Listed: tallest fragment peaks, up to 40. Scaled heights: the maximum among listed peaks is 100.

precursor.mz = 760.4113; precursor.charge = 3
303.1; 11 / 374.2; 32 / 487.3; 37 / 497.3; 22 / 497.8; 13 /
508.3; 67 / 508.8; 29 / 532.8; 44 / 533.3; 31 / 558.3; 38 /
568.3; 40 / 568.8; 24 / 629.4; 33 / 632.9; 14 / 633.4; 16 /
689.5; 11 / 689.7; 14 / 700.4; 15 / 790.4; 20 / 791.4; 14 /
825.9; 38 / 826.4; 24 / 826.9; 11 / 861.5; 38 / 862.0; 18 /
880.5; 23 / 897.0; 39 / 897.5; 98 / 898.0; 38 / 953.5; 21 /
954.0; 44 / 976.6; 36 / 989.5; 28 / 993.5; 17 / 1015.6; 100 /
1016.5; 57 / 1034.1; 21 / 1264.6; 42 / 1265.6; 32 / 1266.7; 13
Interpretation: MPLLGAPAELAAEPFAAAALAQR
Estimated confidence: high
Mods: none | Calculated mass: 2278.2144 Da | Matched intensity: 64% | Bond coverage: 11 of 22 | Protein's organism: Acidithiobacillus caldus | Order not fixed by the main ion series: M1-E9, P14-A16, Q22-R23
Peak identities:
- y(2), 303.1
- y(3), 374.2
- y(4), 487.3
- y(5), 558.3
- y(6), 629.4
- y(7), 700.4
- y(10), 1015.6
- y(10)++, 508.3
- b(9), 880.5
- b(10), 993.5
- b(10)++, 497.3
- b(11)++, 532.8
- b(12)++, 568.3
- b(13), 1264.6
- b(13)++, 632.9
- b(16)++, 790.4
- b(17)++, 825.9
- b(18)++, 861.5
- b(19)++, 897.0
- b(20)++, 954.0
- y(10) isotope, 1016.5
- b(13) isotope, 1265.6

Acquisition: The analysed material came from Acidithiobacillus caldus. Cells pelleted, proteins acetone-precipitated, urea/thiourea dissolved, reduced, alkylated, digested with LysC and trypsin, STAGE-tip cleanup; nanoUPLC HSS T3 C18, 180 min gradient, LTQ Orbitrap Elite positive mode, CID ion-trap MS/MS. The sample: material: planktonic cells. The enzyme used for digestion was trypsin. Instrument for these spectra: LTQ Orbitrap Elite. Expect fragment mass errors of up to 0.5 m/z.